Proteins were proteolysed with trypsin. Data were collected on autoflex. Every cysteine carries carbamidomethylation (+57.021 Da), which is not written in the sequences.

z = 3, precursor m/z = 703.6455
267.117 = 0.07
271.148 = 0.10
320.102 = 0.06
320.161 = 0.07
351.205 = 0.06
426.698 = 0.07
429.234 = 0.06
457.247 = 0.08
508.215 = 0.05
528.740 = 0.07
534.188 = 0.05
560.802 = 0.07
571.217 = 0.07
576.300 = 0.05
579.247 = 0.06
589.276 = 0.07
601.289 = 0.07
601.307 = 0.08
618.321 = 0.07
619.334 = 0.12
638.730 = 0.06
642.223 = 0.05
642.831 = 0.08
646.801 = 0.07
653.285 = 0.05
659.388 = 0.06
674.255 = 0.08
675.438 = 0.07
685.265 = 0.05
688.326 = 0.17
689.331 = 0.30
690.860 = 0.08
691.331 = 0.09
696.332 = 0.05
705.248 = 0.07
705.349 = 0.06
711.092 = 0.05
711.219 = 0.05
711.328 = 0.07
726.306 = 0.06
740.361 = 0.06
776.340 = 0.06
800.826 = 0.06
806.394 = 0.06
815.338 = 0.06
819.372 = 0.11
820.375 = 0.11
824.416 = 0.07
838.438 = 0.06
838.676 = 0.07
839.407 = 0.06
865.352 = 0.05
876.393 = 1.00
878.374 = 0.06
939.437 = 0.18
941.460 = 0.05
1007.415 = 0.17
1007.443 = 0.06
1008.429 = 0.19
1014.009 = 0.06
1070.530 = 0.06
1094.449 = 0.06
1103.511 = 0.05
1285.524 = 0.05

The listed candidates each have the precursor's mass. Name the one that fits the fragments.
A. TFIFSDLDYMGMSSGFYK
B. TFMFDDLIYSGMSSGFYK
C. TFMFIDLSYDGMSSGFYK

TFIFSDLDYMGMSSGFYK, labeled A. Matches among the b and y ions: 11 for A, 5 for B and 5 for C.

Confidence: 0.99
Assigned peaks:
457.247: y3
601.307: y5
688.326: y6
819.372: y7
876.393: y8
1007.443: y9
1285.524: y11
800.826: y14^2+
711.328: b6
824.416: b7
939.437: b8
865.352: y15-H2O^2+
806.394: b7-H2O
820.375: y7 isotope